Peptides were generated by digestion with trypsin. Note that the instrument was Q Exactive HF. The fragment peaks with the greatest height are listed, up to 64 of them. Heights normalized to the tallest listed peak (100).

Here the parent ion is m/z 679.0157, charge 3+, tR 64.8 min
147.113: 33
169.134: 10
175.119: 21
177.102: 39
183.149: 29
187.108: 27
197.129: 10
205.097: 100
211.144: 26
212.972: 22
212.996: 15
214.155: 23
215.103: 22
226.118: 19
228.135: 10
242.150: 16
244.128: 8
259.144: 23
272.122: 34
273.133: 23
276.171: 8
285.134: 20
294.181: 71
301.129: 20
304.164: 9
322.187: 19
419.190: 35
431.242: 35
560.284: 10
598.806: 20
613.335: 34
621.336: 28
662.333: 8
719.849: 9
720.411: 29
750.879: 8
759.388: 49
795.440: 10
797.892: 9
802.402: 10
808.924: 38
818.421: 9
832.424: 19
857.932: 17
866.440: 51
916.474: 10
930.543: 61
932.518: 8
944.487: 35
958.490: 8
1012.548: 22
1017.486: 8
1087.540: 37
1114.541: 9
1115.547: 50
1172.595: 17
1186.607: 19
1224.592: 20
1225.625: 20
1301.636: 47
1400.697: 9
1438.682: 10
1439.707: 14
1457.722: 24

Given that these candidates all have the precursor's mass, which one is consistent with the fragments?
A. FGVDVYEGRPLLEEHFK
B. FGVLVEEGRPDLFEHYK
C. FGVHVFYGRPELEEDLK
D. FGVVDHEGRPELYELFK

Answer: A

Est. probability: 0.99
Peak assignments:
b2: 205.097
y2: 294.181
y14(2+): 866.440
y12(2+): 759.388
a2: 177.102
y13(2+): 808.924
y16(2+): 944.487
b4: 419.190
y3: 431.242
int GVD: 272.122
y10(2+): 613.335
y1: 147.113
int PL-28: 183.149
int VD-28: 187.108
int PL: 211.144
b13-18: 1457.722
y8: 1012.548
int VD: 215.103
int HF: 285.134
y14-17(2+): 857.932
y4: 560.284
y6: 802.402
b3: 304.164
a3: 276.171
y12-17(2+): 750.879